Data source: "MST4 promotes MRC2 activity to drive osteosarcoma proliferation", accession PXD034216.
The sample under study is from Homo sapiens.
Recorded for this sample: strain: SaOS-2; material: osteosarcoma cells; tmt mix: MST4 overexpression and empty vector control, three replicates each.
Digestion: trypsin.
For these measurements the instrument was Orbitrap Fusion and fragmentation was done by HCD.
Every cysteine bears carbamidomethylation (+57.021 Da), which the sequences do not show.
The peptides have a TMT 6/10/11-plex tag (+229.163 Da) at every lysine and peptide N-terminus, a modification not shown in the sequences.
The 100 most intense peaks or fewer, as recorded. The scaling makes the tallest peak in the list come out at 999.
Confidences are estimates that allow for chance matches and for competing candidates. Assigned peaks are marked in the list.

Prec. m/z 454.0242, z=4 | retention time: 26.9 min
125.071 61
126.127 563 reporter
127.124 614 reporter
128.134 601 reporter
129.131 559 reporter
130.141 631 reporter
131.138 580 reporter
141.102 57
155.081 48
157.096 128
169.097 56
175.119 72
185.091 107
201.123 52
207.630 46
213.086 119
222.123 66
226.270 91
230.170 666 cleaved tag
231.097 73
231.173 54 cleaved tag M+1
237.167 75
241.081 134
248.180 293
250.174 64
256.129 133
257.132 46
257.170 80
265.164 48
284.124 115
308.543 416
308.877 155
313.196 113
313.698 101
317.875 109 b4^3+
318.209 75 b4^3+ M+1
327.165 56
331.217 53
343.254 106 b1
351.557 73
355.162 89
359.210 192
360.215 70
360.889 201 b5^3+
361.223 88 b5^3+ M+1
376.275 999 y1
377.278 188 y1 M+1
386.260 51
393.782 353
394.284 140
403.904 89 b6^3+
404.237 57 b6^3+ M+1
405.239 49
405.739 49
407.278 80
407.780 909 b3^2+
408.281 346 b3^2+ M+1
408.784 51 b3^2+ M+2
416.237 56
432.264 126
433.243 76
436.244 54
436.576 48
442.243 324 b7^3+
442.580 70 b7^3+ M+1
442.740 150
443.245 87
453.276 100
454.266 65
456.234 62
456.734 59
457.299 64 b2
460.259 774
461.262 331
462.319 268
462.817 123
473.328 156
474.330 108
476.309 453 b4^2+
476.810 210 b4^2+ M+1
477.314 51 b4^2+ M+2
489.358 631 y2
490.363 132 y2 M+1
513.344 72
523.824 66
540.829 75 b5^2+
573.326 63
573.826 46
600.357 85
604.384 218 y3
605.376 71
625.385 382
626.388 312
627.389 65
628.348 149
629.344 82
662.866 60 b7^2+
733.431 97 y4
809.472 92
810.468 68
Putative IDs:
1) LNKHEEN[Deamidated]LK 99%
Mods: deamidation on N7
Molecular formula: C72[13C]12H140N17[15N]3O23
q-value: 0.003
Source protein: Large ribosomal subunit protein uL29 (RPL35, P42766)
Position in protein: 95-103
Measured neutral mass: 1812.068 Da
Residues whose order the peaks leave open: none